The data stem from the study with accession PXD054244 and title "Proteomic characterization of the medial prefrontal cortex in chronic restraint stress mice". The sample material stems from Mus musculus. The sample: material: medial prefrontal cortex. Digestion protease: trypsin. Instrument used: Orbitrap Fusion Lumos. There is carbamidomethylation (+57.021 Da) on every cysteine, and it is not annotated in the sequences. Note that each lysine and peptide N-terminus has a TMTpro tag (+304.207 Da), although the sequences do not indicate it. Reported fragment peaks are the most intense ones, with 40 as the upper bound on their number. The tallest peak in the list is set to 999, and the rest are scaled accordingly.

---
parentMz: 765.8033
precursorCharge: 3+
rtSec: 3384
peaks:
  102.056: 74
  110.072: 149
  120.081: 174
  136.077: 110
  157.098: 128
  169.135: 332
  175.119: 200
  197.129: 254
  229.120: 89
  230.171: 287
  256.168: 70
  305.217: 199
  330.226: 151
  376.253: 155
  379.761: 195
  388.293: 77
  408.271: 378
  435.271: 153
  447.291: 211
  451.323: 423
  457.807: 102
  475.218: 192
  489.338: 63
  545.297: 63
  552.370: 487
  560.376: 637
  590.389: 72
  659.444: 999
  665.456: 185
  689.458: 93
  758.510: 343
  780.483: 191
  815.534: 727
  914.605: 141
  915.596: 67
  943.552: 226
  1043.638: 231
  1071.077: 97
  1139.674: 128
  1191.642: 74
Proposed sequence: AAIVVGVELPVYDITK, probability 99%
PTMs: only the fixed ones | Molecular formula: C95[13C]14H181N19[15N]4O29 | Precursor error: +5.8 ppm | Intensity explained: 73% | Cleavages seen: 14 of 15 | Neutral mass: 2294.388 Da | Order taken from the database: P10-V11
Assigned peaks: immonium E 102.056 | immonium Y 136.077 | internal VG 157.098 | internal PV-28 169.135 | internal PV 197.129 | internal VE 229.120 | internal VVG 256.168 | tag ion 305.217 | b1 376.253 | b2 447.291 | y1 451.323 | internal PVYD 475.218 | y2 552.370 | b3 560.376 | b4 659.444 | y3 665.456 | b5 758.510 | y4 780.483 | b6 815.534 | b7 914.605 | y5 943.552 | b8 1043.638 | y7 1139.674